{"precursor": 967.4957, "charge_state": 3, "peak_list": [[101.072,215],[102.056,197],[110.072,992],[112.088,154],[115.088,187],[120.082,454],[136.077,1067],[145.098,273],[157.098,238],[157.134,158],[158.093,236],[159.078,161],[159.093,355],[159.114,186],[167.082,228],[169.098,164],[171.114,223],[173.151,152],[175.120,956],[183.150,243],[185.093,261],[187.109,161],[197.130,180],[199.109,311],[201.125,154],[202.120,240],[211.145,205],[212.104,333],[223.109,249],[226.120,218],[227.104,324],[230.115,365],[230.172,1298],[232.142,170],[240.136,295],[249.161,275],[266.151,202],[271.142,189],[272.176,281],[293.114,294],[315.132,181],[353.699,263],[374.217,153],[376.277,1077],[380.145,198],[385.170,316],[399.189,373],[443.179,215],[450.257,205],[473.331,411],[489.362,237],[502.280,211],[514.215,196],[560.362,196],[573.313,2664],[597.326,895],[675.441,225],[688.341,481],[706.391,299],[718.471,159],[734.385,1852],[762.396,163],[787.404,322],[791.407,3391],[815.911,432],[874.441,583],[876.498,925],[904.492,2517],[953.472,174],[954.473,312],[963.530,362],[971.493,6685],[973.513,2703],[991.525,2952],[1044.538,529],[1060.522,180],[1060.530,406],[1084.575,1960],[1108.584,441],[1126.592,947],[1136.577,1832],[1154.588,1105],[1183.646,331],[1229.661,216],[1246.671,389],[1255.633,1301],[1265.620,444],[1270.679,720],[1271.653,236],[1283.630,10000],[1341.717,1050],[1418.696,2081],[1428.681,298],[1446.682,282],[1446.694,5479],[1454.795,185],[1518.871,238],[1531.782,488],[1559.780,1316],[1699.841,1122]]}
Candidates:
1. (tmt)-YGFHGLSYEYIASVLPSVDAGAAAGR | 99%
Formula: C130[13C]4H199N32[15N]O39
Monoisotopic mass: 2899.4707 Da
Precursor error: -1.9 ppm
Bond coverage: 22 of 25
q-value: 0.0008
From protein: Acetate kinase (ackA, Q0K0Q9)
Position in protein: 178-203
Protein's organism: Cupriavidus necator
Precursor neutral mass: 2899.465 Da
Order not fixed by the main ion series: Y1-G2, G21-A22
Peak labels:
102.06 → imm. E
110.07 → imm. H
112.09 → imm. R-NH3
120.08 → imm. F
136.08 → imm. Y
157.10 → internal PS-CO
158.09 → y1-NH3
159.08 → internal AS
159.11 → internal SV-CO
167.08 → internal PS-H2O
169.10 → internal SV-H2O
171.11 → internal GL
175.12 → y1
183.15 → internal LP-CO
185.09 → internal PS
187.11 → internal SV
201.13 → internal LS
211.15 → internal LP
230.17 → intact tag
232.14 → y2
271.14 → internal AGAA
293.11 → internal YE
315.13 → internal DAGA
374.22 → y4
380.15 → internal SYE
399.19 → internal PSVD
450.26 → b2
502.28 → y6
573.31 → y7
597.33 → b3
688.34 → y8
706.39 → a4
734.39 → b4
787.40 → y9
791.41 → b5
815.91 → b12²⁺
874.44 → y10
876.50 → a6
904.49 → b6
954.47 → y11-NH3
963.53 → a7
971.49 → y11
973.51 → b7-H2O
991.53 → b7
1084.58 → y12
1126.59 → a8
1136.58 → b8-H2O
1154.59 → b8
1183.65 → y13
1255.63 → a9
1265.62 → b9-H2O
1270.68 → y14
1283.63 → b9
1341.72 → y15
1418.70 → a10
1428.68 → b10-H2O
1446.69 → b10
1454.80 → y16
1531.78 → a11
1559.78 → b11
1699.84 → b13-H2O

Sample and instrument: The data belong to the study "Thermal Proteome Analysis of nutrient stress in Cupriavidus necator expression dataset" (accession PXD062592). The sample is from Cupriavidus necator H16. Experimental condition: strain: H16; material: cells. Proteolytic enzyme: trypsin. Data were collected on Q Exactive. Fragments with a clear isotope pattern were recalculated as singly charged ions.